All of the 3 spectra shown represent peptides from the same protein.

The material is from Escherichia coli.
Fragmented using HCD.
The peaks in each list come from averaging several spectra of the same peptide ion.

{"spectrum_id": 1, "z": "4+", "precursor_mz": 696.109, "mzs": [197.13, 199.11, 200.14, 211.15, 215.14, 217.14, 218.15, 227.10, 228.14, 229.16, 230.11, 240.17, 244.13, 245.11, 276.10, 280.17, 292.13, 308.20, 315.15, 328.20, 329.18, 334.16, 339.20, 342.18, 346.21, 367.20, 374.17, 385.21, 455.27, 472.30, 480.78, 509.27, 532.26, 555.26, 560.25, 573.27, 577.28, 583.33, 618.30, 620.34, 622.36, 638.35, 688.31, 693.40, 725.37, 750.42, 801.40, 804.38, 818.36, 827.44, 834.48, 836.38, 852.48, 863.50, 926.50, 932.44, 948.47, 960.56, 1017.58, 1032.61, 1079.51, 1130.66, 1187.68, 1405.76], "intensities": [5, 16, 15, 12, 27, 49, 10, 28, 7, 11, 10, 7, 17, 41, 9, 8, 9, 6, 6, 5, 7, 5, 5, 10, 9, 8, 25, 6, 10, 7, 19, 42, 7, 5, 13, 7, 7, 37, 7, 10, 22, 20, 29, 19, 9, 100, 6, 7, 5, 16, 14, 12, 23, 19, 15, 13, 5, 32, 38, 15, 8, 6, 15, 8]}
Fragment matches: y2 +AK 218.15, y3 +Q 346.21, y4 +Y 509.27, y5 +I 622.36, y6 +A 693.40, y7 +G 750.42, y8 +I 863.50, y9 +P 960.56, y9++ 480.78, y10 +G 1017.58, y11 +L 1130.66, y12 +G 1187.68, y14 +SM 1405.76, b3 +LMP 342.18, b5 +EF 618.30, b6 +W 804.38, b7 +Q 932.44, b8 +F 1079.51, y2-H2O 200.14, y3-H2O 328.20, y3-NH3 329.18, y7-NH3++ 367.20, a2 217.14, internal PT 199.11, internal PI 211.15, internal PE 227.10, internal GLG 228.14, internal SMG 276.10, internal YQ 292.13, internal WQ 315.15, internal FW 334.16, internal PIGA 339.20, internal PEF 374.17, internal PTVS 385.21, internal PEFW 560.25, internal PTVSMG 573.27, internal PEFWQ 688.31
First choice: LMPEFWQFPTVSMGLGPIGAIYQAK (very strong, 99%)

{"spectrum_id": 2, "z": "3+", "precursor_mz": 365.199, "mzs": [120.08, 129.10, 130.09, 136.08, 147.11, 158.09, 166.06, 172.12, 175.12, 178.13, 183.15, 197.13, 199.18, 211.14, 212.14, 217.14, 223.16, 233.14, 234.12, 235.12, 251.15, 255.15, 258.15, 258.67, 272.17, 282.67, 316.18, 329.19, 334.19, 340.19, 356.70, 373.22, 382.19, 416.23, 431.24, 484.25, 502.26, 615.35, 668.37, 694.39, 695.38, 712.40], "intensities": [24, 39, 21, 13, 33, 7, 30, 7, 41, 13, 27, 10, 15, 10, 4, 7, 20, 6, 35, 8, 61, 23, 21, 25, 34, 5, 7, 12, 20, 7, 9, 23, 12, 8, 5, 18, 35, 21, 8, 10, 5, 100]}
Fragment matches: y1 +R 175.12, y2 +P 272.17, y3 +T 373.22, y4 +E 502.26, y5 +L 615.35, y6 +P 712.40, y6++ 356.70, b3 +MLH 382.19, y1-NH3 158.09, y2-NH3 255.15, y4-H2O 484.25, y6-H2O 694.39, y7-H2O++ 416.23, a2 217.14, internal PL-CO 183.15, internal PL 211.14, internal LH-CO 223.16, internal HP 235.12, internal LH 251.15, internal PLE 340.19
First choice: MLHPLETPR (very strong, 99%)

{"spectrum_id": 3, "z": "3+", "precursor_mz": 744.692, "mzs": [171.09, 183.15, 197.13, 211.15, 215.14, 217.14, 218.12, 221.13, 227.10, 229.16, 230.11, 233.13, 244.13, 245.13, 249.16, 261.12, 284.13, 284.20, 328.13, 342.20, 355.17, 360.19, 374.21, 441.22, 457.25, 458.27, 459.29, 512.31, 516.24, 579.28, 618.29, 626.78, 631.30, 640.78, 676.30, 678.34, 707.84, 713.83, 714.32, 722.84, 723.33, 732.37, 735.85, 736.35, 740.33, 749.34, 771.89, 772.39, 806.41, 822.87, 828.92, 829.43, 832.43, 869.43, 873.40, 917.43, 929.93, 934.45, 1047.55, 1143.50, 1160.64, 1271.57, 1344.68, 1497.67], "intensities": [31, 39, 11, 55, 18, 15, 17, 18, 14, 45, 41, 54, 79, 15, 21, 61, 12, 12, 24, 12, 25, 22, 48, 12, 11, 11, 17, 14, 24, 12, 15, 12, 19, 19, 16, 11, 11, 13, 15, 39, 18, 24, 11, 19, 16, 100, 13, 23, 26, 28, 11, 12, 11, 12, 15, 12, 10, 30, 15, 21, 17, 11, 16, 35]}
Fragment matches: y2 +AQ 218.12, y3 +H 355.17, y6 +TYL 732.37, y7 +H 869.43, y11 1271.57, y13 +PE 1497.67, y13++ 749.34, y14++ +F 822.87, y15++ +T 873.40, y16++ +I 929.93, b2 +LP 211.15, b3 +Y 374.21, y13-H2O++ 740.33, a2 183.15, internal PEG 284.13
First choice: LPYITFPEGSEEHTYLHAQ (very strong, 99%)

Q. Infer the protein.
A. Pyruvate dehydrogenase E1 component (aceE, P0AFG8).

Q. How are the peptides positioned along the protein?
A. LMPEFWQFPTVSMGLGPIGAIYQAK (183-207), LPYITFPEGSEEHTYLHAQ (437-455), MLHPLETPR (777-785).

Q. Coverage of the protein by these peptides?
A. The coverage comes to 53 of 887 residues, or 6%.